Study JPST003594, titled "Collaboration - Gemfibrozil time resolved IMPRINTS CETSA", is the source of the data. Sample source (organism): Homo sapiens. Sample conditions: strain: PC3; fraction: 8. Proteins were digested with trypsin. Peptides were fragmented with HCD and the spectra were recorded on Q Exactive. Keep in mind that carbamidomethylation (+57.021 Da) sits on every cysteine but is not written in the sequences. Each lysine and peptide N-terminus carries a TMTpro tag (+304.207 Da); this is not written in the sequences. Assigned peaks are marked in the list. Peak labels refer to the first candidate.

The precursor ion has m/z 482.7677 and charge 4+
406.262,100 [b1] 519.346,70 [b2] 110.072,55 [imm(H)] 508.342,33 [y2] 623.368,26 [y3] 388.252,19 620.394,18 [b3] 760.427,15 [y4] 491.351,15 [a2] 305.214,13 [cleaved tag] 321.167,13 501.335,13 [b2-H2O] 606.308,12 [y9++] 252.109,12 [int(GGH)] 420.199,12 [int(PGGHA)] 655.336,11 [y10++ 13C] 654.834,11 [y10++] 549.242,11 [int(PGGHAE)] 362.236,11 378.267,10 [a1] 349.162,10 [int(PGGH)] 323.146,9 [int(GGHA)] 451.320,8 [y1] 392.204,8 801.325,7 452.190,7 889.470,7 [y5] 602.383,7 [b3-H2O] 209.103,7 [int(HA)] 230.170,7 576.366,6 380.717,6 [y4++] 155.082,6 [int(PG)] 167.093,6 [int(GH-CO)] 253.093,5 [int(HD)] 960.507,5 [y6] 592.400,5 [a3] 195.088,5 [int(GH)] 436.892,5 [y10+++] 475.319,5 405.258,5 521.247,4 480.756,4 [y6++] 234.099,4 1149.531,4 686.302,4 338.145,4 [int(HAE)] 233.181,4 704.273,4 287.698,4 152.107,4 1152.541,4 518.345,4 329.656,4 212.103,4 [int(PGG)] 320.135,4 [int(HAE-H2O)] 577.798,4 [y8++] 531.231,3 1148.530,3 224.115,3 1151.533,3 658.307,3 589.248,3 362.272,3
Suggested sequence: TLTPGGHAEHDGK - near certain, 99%
Mods: only the fixed ones | Calculated mass: 1927.0409 Da | Error: +0.4 ppm | Matched intensity: 78% | Bond coverage: 11 of 12 | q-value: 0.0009 | Protein: Cysteine-rich protein 2 (CRIP2, P52943) | Residues: 38-50 | Organism: Homo sapiens | Neutral mass: 1927.042 Da | Order not shown by the fragments: G6-H7